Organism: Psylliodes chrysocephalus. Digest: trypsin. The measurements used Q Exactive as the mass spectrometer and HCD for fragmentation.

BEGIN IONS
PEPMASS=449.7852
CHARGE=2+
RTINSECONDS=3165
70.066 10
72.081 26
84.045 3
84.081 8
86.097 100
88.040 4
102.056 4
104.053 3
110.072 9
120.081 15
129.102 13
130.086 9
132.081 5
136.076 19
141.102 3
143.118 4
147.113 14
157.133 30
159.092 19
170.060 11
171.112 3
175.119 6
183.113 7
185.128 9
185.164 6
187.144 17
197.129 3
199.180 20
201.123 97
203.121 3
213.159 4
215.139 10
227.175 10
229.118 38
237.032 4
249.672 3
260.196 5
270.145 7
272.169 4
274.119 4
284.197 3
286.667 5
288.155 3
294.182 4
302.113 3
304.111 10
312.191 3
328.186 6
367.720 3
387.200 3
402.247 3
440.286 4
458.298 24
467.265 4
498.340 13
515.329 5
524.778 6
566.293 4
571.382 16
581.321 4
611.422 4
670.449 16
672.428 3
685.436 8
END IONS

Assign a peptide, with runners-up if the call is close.
DLVLPTIK (99%)

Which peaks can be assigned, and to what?
86.097 is L/I immonium, 201.123 is a2+, 229.118 is b2+, 72.081 is V immonium, 458.298 is y4+, 187.144 is TI-CO internal, 670.449 is y6+, 571.382 is y5+, 147.113 is y1+, 129.102 is y1-H2O+, 70.066 is P immonium, 215.139 is TI internal, 130.086 is y1-NH3+, 84.081 is K-NH3 immonium, 185.164 is LV-CO internal, 328.186 is b3+, 260.196 is y2+, 294.182 is LPT-H2O internal, 213.159 is LV internal, 88.040 is a1+, 440.286 is y4-H2O+, 312.191 is LPT internal, 197.129 is TI-H2O internal

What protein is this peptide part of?
Uncharacterized protein (PSYICH_LOCUS676, A0A9P0CB89), residues 153 to 160.

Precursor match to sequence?
The theoretical m/z is 449.7840, which gives an error of +2.6 ppm.